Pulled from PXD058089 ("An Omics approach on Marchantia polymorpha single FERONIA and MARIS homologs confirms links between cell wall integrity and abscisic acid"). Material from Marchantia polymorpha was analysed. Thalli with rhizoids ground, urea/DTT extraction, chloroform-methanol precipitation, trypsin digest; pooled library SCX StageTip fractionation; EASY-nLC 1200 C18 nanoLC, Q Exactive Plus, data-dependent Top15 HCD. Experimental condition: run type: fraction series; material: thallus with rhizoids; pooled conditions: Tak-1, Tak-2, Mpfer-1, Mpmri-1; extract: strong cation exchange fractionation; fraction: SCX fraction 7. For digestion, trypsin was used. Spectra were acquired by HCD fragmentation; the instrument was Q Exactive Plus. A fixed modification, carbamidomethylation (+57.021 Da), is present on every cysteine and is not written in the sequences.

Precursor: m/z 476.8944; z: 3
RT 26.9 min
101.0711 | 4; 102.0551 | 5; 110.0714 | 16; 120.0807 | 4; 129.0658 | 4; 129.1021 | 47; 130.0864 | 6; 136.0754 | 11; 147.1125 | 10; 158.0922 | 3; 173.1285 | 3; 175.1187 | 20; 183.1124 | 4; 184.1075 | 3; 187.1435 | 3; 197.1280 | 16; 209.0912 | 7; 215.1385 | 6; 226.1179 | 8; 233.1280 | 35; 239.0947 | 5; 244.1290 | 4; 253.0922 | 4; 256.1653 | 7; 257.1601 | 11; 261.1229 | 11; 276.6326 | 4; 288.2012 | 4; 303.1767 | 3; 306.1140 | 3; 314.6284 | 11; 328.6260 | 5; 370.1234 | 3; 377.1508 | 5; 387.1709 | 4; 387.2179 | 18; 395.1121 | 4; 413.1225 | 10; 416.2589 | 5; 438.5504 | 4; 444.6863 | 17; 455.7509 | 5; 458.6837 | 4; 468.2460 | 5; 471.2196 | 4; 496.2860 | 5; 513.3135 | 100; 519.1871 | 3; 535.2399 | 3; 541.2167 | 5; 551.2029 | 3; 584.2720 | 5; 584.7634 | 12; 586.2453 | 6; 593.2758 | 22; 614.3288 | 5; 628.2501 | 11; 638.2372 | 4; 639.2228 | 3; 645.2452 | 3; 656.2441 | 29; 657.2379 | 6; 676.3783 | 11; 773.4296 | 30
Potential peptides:
1) DKCDHPYPLQR - firm, 99%
PTMs: only the fixed ones
Calculated monoisotopic mass: 1427.6616 Da
Protein's organism: Marchantia polymorpha
Precursor neutral mass: 1427.661 Da
Residues the ladder does not order: C3-D4
Interpreted peaks:
101.0711	imm. Q
110.0714	imm. H
136.0754	imm. Y
158.0922	y1-NH3
175.1187	y1
226.1179	b2-H2O
233.1280	int. PY-CO
244.1290	b2
253.0922	int. DH
257.1601	y4(2+)
261.1229	int. PY
303.1767	y2
328.6260	b5(2+)
377.1508	b6(2+)
387.2179	y6(2+)
413.1225	int. CDH
416.2589	y3
438.5504	y10(3+)
455.7509	y7(2+)
458.6837	b7(2+)
471.2196	precursor-NH3(3+)
496.2860	y4-NH3
513.3135	y4
519.1871	b4
541.2167	int. KCDH
584.2720	y9-H2O(2+)
584.7634	y9-NH3(2+)
593.2758	y9(2+)
628.2501	a5
638.2372	b5-H2O
639.2228	b5-NH3
656.2441	b5
676.3783	y5
773.4296	y6